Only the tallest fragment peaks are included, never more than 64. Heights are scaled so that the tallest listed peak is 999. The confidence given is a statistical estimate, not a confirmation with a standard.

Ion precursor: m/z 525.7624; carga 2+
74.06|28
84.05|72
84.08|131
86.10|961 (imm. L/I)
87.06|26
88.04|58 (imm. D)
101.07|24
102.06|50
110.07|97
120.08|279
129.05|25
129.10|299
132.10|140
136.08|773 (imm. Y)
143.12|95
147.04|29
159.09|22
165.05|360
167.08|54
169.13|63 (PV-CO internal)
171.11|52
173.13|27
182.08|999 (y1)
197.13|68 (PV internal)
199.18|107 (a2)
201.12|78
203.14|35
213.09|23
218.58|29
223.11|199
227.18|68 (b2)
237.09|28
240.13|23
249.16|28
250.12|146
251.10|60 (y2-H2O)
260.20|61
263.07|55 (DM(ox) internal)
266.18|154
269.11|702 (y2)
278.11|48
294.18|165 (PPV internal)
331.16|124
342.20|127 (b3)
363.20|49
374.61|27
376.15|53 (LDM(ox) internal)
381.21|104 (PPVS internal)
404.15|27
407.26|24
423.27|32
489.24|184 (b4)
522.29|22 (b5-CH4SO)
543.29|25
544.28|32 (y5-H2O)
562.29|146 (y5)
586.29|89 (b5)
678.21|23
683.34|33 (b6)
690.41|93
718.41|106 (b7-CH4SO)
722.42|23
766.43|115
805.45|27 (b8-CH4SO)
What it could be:
* LLDM(ox)PPVSY | secure, 99%
PTMs: oxidation on M4 | Formula: C48H75N9O15S | Explained intensity: 61% | Bonds covered: 7 of 8 | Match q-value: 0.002 | From protein: SPRY domain-containing SOCS box protein 1 (SPSB1, Q96BD6) | Residues: 40-48 | Observed mass: 1049.510 Da | Stretches of unproven order: none

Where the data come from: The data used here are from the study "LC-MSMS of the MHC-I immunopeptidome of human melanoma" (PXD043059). In terms of species, the sample is from Homo sapiens. Tissue or cell lysis in CHAPS buffer, MHC I immunoprecipitation with W6/32 antibody beads, acid elution, C18 stage-tip peptide isolation; nanoLC-MS/MS on Orbitrap (Q Exactive HF / HF-X), positive mode, data-dependent acquisition. Experimental condition: extract: MHC class I immunoprecipitated peptides. The spectra come from peptides that were not subjected to protease digestion.